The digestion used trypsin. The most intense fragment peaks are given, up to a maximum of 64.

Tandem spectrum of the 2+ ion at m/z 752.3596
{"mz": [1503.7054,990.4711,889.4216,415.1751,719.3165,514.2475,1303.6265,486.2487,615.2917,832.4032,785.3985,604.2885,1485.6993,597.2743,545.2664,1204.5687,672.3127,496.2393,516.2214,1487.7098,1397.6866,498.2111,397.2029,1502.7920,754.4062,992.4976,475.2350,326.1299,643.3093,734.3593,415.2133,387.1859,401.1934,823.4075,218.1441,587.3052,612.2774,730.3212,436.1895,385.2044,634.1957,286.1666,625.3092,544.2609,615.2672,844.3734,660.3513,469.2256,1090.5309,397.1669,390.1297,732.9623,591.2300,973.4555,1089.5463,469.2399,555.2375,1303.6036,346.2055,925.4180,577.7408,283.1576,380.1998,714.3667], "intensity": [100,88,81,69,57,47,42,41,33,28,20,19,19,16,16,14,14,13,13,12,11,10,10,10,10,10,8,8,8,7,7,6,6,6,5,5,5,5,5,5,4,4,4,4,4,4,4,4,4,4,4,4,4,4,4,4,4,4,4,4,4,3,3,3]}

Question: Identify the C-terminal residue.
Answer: Lysine, i.e. K.

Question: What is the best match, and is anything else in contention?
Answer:
1. AEVDVTGLDEEQAK - 0.99

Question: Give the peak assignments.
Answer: 218.1441 [y2] | 346.2055 [y3] | 604.2885 [y5] | 719.3165 [y6] | 832.4032 [y7] | 889.4216 [y8] | 990.4711 [y9] | 1089.5463 [y10] | 545.2664 [y10++] | 1204.5687 [y11] | 1303.6265 [y12] | 415.1751 [b4] | 514.2475 [b5] | 615.2917 [b6] | 672.3127 [b7] | 785.3985 [b8] | 973.4555 [y9-NH3] | 643.3093 [y12-H2O++] | 397.1669 [b4-H2O] | 496.2393 [b5-H2O] | 597.2743 [b6-H2O] | 387.1859 [a4] | 486.2487 [a5] | 1503.7054 [precursor] | 415.2133 [internal VDVT]